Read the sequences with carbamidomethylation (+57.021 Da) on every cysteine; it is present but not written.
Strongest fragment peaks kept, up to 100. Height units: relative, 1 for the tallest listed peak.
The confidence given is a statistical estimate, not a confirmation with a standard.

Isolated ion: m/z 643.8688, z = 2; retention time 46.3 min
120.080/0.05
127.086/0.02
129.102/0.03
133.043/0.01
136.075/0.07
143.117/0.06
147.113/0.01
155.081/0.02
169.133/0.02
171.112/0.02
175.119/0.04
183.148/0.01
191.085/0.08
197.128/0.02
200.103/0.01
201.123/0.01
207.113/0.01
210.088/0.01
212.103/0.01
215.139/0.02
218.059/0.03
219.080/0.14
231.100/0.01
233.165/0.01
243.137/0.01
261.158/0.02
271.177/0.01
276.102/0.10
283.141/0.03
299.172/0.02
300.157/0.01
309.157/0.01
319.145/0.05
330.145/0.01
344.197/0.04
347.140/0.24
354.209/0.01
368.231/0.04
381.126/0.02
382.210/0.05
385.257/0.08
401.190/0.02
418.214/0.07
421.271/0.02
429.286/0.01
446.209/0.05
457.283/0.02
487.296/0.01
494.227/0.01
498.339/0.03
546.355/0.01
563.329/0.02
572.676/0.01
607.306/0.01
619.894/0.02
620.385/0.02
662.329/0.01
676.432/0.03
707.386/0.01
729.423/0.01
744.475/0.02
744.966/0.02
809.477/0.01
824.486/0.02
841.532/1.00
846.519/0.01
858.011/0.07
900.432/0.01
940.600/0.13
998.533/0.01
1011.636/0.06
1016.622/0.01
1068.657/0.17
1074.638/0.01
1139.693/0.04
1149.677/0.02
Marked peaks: y_1 175.119, y_3 385.257, y_4 498.339, y_6 744.475, y_7 841.532, y_7^2 421.271, y_8 940.600, y_9 1011.636, y_10 1068.657, y_11 1139.693, b_2 219.080, b_3 276.102, b_4 347.140, b_5 446.209, y_2-NH3 271.177, y_3-NH3 368.231, b_2-CH4SO 155.081, b_3-CH4SO 212.103, b_4-CH4SO 283.141, b_5-CH4SO 382.210, a_2 191.085, a_4 319.145, a_5 418.214, internal AV-CO 143.117, internal VP-CO 169.133, internal AV 171.112, internal VP 197.128, internal AGA 200.103, internal AGAV 299.172, internal PVF 344.197, internal PVFI 457.283, imm(F) 120.080
Best candidate: M[+15.9949]AGAVPVFIPLR
Confidence in the match: 99%
Other contenders: -
Modifications: oxidation on M1 | Formula: C60H99N15O14S | Theoretical neutral mass: 1285.7217 Da | Precursor error: +1.1 ppm | Explained intensity: 78% | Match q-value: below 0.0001 | Organism: Mus musculus

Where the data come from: The biological source of the sample is Mus musculus. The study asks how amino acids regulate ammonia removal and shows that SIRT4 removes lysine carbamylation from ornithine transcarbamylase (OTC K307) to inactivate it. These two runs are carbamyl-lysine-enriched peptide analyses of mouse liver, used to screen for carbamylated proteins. Recorded for this sample: material: liver; extract: carbamyl-lysine peptide immunoenrichment. Digestion of the proteins employed trypsin. The mass spectrometer used was Orbitrap Fusion Lumos, with HCD as the fragmentation method.